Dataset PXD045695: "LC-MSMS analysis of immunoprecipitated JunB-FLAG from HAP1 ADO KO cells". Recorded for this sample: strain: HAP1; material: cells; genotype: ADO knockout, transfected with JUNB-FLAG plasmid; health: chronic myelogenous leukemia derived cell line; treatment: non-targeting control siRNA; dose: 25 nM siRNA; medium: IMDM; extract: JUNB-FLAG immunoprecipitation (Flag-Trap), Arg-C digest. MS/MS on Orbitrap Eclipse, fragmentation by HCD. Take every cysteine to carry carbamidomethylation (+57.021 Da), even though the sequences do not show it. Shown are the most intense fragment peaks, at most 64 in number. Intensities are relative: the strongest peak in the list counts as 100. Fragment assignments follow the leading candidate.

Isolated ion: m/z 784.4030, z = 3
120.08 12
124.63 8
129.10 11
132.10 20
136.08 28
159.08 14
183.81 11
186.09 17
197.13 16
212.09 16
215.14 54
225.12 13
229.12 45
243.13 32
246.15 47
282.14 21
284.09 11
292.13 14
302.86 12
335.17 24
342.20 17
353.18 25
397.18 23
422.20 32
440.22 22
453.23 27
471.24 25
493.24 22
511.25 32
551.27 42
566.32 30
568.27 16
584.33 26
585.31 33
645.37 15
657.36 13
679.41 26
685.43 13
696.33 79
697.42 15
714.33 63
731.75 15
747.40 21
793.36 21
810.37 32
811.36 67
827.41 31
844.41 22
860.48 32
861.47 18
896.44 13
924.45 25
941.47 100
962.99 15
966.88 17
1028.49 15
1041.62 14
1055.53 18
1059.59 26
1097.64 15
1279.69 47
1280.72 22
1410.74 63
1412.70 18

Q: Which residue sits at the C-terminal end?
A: Leucine or isoleucine, i.e. L/I.

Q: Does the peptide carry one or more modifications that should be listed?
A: No, there is none to report.

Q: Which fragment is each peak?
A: 132.10 y1, 136.08 imm. Y, 159.08 internal SA, 186.09 internal GQ, 215.14 a2, 225.12 b2-H2O, 229.12 y2-NH3, 243.13 b2, 246.15 y2, 282.14 internal PPS, 292.13 internal AYG, 353.18 internal PPSA, 453.23 b4-H2O, 471.24 b4, 511.25 internal PPSASA, 566.32 b5-H2O, 584.33 b5, 679.41 b6-H2O, 697.42 b6, 844.41 y9, 860.48 b7, 924.45 y10-NH3, 941.47 y10, 1279.69 b11, 1410.74 b12

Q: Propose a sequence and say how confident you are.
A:
#1 ELLDLLYKAYGMPPSASAGQNL - 99%

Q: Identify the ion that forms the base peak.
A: m/z 941.47 is labelled y10, which refers to the last 10 residues (PPSASAGQNL), charge 1+.

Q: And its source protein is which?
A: Adenosine deaminase (ADA, P00813), residues 342 to 363.

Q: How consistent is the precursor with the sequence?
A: Taking 784.4032 as the calculated m/z, the error equals -0.3 ppm.

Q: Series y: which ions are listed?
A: y1, y2, y9 and y10.